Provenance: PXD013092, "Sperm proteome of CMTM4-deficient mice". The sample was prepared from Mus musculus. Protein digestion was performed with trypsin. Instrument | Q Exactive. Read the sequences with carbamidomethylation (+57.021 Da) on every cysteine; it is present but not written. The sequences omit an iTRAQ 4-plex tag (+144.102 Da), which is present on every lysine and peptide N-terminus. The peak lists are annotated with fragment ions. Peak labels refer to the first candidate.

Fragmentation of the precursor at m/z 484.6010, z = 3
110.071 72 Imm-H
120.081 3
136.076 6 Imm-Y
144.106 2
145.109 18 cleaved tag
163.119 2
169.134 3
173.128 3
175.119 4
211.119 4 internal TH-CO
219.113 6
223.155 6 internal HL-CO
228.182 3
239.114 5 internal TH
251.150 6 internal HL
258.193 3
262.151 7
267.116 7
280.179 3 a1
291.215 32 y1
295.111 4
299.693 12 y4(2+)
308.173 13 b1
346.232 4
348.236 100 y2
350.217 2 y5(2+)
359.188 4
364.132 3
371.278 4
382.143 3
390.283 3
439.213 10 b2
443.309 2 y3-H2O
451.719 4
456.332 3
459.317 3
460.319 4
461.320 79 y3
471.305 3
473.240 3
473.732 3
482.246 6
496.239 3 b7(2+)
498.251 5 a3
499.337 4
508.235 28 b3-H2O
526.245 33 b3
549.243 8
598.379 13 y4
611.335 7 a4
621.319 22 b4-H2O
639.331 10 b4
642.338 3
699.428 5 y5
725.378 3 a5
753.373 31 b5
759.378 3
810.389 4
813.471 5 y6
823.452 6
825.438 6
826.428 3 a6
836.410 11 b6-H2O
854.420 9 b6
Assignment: YMSINTHLGK, very high, 99%
PTMs: only the fixed ones
Molecular formula: C59[13C]6H106N16[15N]2O17S
Mass error: -2.4 ppm
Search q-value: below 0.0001
Stretches of unproven order: none